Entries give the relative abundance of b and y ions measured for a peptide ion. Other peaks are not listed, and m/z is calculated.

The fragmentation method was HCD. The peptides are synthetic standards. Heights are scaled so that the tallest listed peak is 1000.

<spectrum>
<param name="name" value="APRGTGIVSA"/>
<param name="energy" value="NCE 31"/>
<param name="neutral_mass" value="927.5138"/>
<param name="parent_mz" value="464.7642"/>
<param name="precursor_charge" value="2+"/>
<masses>169.097 177.087 276.155 325.198 327.190 376.724 420.240 483.267 540.289 653.373 752.441 839.473</masses>
<heights>14 753 45 19 38 10 44 13 140 1000 702 29</heights>
<ion>"b2" "y2" "y3" "b3" "b7++" "b8++" "b9++" "b5" "b6" "b7" "b8" "b9"</ion>
</spectrum>

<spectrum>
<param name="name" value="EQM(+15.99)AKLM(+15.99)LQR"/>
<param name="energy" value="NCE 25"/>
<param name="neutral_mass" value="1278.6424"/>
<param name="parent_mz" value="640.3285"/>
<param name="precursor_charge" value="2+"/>
<masses>175.119 258.108 303.178 402.742 405.144 416.262 438.260 476.181 511.778 563.297 575.807 604.276 676.381 717.360 804.476 864.395 875.513 977.479 1022.549 1105.538</masses>
<heights>383 434 207 61 266 242 42 147 1000 434 814 72 870 157 338 49 437 34 249 90</heights>
<ion>"y1" "b2" "y2" "y6++" "b3" "y3" "y7++" "b4" "y8++" "y4" "y9++" "b5" "y5" "b6" "y6" "b7" "y7" "b8" "y8" "b9"</ion>
</spectrum>

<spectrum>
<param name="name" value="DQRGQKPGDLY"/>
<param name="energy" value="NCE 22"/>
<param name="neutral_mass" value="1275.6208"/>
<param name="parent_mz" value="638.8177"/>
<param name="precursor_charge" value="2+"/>
<masses>182.081 244.093 295.165 400.194 405.714 434.225 457.215 491.739 517.275 548.281 564.266 581.304 585.274 692.361 713.369 867.443 877.441 982.470</masses>
<heights>17 12 29 18 7 28 9 246 7 234 210 1000 48 20 228 7 13 18</heights>
<ion>"y1" "b2" "y2" "b3" "b7++" "b8++" "b4" "b9++" "y9++" "b10++" "y5" "y10++" "b5" "y6" "b6" "b8" "y8" "b9"</ion>
</spectrum>

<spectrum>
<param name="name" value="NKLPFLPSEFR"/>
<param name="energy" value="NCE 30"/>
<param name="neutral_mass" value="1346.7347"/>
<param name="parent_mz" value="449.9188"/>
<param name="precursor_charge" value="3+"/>
<masses>175.119 226.119 243.145 318.161 322.187 356.229 451.230 453.282 538.262 600.350 635.315 713.434</masses>
<heights>116 17 60 459 104 130 68 92 394 540 1000 121</heights>
<ion>"y1" "y3++" "b2" "y5++" "y2" "b3" "y3" "b4" "y4" "b5" "y5" "b6"</ion>
</spectrum>

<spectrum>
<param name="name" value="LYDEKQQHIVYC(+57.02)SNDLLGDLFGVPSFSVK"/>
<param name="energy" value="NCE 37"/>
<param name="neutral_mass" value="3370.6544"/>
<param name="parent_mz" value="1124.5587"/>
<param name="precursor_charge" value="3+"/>
<masses>147.113 246.181 277.155 333.213 392.182 480.282 521.224 521.751 567.314 578.293 627.828 664.366 763.435 777.378 789.375 820.456 905.436 947.425 967.525 1003.967 1042.495 1080.609 1155.579 1195.636 1252.657 1254.648 1365.741 1417.711</masses>
<heights>80 46 81 122 83 95 23 73 53 40 26 1000 45 51 23 167 53 89 123 22 124 75 145 29 123 121 41 27</heights>
<ion>"y1" "y2" "b2" "y3" "b3" "y4" "b4" "b8++" "y5" "b9++" "b10++" "y6" "y7" "b6" "b12++" "y8" "b7" "b15++" "y9" "b16++" "b8" "y10" "b9" "y11" "y12" "b10" "y13" "b11"</ion>
</spectrum>

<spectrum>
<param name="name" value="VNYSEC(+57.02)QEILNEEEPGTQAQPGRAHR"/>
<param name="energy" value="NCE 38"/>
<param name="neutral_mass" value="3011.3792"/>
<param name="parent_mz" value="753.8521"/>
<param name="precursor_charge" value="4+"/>
<masses>175.119 214.119 312.178 347.199 377.182 383.215 411.228 425.894 446.747 464.214 510.776 561.300 589.810 593.257 596.338 638.337 693.390 702.858 753.287 767.379 821.449 831.901 888.922 892.486 945.464 1002.006 1010.388 1066.528 1123.472 1130.557 1275.667</masses>
<heights>490 315 46 46 71 73 23 81 71 26 64 60 135 41 4 1000 56 141 24 148 12 88 172 11 90 18 62 12 20 6 16</heights>
<ion>"y1" "b2" "y2" "y6++" "b3" "y3" "y7++" "y12+++" "y8++" "b4" "y9++" "y10++" "y11++" "b5" "y5" "y12++" "y6" "y13++" "b6" "y14++" "y7" "y15++" "y16++" "y8" "y17++" "y18++" "b8" "y19++" "b9" "y20++" "y12"</ion>
</spectrum>